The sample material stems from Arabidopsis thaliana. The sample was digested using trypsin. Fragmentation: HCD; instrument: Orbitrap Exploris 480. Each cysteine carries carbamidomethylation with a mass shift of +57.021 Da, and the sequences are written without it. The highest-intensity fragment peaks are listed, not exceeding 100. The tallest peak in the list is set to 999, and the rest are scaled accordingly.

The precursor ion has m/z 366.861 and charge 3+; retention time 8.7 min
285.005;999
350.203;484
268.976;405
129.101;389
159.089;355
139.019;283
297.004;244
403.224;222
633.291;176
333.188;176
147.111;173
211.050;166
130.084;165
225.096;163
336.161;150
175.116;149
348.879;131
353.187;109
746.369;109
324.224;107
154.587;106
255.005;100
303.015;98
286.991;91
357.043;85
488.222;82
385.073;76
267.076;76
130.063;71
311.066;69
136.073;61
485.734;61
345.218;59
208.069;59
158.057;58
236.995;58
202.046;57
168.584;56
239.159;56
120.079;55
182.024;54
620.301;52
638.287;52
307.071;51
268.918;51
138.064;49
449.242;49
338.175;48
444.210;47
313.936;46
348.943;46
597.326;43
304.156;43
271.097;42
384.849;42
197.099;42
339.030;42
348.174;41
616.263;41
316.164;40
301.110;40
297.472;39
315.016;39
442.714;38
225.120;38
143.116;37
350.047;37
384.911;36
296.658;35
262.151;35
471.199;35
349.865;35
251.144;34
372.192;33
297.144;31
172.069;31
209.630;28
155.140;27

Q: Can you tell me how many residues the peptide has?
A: Number of residues: 9.

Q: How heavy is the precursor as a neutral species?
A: Subtract 1.00728 from the m/z and multiply the result by 3: 1097.561 Da.

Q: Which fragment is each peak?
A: 147.111 is y1; 333.188 is y2; 633.291 is y5; 746.369 is y6; 485.734 is y8^2; 353.187 is b3; 262.151 is b5^2; 129.101 is y1-H2O; 130.084 is y1-NH3; 316.164 is y2-NH3; 616.263 is y5-NH3; 336.161 is b3-NH3; 168.584 is b3-NH3^2; 449.242 is b4-NH3; 620.301 is b6-NH3; 301.110 is internal GNE; 159.089 is W immonium

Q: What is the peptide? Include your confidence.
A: KSHLGNEWK (99%)

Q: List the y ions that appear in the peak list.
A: y1, y2, y5, y6 and y8.

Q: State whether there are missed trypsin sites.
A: Missed cleavages: 1; C-terminal to K1.

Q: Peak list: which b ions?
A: b3 and b5.

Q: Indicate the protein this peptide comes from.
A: Small ribosomal subunit protein uS12y (RPS23B, P49201), residues 29 to 37.